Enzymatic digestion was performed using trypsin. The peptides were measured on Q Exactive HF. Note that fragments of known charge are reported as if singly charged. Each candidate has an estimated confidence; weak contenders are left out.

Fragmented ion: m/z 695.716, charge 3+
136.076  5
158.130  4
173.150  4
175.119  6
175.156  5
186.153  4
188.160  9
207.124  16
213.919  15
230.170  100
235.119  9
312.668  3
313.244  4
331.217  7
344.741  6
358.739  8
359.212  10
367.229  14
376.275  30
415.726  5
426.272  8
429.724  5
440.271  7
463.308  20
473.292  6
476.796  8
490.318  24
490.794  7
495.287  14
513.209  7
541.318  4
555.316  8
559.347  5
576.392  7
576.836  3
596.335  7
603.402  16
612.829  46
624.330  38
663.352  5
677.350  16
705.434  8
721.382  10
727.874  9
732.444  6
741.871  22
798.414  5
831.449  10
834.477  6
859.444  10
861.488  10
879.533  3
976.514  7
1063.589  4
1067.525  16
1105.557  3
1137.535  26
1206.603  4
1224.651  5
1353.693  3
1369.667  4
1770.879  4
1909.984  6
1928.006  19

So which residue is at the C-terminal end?
Lysine, written K.

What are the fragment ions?
m/z 376.28: y1 +K[TMT6plex]
m/z 490.32: y2 +N
m/z 603.40: y3 +L
m/z 732.44: y4 +E
m/z 861.49: y5 +E
m/z 976.51: y6 +D
m/z 1105.56: y7 +E
m/z 1206.60: y8 +T
m/z 1369.67: y9 +Y
m/z 359.21: b1 +[TMT6plex]-E
m/z 358.74: b2++ +K[TMT6plex]
m/z 879.53: b3 +Y
m/z 440.27: b3++
m/z 490.79: b4++ +T
m/z 555.32: b5++ +E
m/z 1224.65: b6 +D
m/z 612.83: b6++
m/z 1353.69: b7 +E
m/z 677.35: b7++
m/z 741.87: b8++ +E
m/z 798.41: b9++ +L
m/z 473.29: y2-NH3
m/z 331.22: a1
m/z 136.08: immonium Y
m/z 230.17: intact tag

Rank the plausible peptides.
[TMT6plex]-EK[TMT6plex]YTEDEELNK[TMT6plex], very likely / [TMT6plex]-EK[TMT6plex]YTDEEELNK[TMT6plex], long shot
The evidence is split between these peptides.

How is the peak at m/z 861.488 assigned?
Ion y5 is the peak at m/z 861.488: the last 5 residues (EELNK), charge 1+.

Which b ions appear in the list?
b1, b2, b3, b4, b5, b6, b7, b8 and b9.

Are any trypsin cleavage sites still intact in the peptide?
Yes: after K2 (1 in all).